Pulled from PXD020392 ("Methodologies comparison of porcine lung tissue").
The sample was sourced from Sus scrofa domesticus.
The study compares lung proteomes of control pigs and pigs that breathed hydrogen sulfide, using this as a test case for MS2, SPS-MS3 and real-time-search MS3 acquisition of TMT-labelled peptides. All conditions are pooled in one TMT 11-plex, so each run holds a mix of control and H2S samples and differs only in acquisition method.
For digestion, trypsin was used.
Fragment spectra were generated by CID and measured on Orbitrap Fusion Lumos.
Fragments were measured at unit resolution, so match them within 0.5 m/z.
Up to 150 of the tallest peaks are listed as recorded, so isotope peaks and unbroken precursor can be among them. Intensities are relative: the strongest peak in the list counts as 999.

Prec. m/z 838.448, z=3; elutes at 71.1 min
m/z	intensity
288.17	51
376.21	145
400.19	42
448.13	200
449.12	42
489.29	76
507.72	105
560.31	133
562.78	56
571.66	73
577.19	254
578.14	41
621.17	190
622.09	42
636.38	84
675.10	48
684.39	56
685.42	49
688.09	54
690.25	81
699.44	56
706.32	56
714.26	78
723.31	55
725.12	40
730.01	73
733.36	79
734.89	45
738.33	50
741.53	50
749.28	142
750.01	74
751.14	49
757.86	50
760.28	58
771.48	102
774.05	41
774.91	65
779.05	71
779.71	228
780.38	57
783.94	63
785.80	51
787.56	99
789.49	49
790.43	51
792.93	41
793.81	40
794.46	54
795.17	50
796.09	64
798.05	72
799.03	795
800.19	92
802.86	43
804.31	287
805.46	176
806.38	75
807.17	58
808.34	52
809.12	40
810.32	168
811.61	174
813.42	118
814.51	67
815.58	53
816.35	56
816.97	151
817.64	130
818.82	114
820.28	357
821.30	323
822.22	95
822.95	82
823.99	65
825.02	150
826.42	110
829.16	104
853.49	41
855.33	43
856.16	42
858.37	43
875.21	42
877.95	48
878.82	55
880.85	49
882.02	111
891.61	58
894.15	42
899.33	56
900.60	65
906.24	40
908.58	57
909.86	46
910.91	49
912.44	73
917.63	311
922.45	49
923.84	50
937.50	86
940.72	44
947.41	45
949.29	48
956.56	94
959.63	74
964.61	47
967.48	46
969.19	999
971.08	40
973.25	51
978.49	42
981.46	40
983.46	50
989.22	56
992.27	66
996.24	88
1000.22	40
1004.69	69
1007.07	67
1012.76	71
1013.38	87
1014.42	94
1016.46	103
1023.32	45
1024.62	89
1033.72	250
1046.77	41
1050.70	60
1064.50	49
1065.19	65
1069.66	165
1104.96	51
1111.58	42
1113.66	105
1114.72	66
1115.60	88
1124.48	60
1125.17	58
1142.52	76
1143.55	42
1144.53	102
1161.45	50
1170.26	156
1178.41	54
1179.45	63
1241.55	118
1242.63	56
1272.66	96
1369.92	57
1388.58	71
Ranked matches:
1. [TMT6plex]-VASQVDGGAQVQQVLNIEC[Carbamidomethyl]LR (confidence 99%)
Bonds covered: 14 of 20
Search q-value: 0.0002
Order not fixed by the main ion series: V1-A2, S3-V5, D6-A9
Annotated peaks:
288.17 y2
400.19 b2
448.13 y3
449.12 y3 iso1
507.72 b9²⁺
577.19 y4
578.14 y4 iso1
621.17 b11²⁺
690.25 y5
714.26 b5
749.28 b13²⁺
799.03 b14²⁺
804.31 y6
805.46 y6 iso1
917.63 y7
969.19 b17²⁺
1014.42 b9
1016.46 y8
1024.62 b18-H2O²⁺
1033.72 b18²⁺
1113.66 b19²⁺
1142.52 b10
1143.55 b10 iso1
1144.53 y9
1170.26 b20²⁺
1241.55 b11
1242.63 b11 iso1
1272.66 y10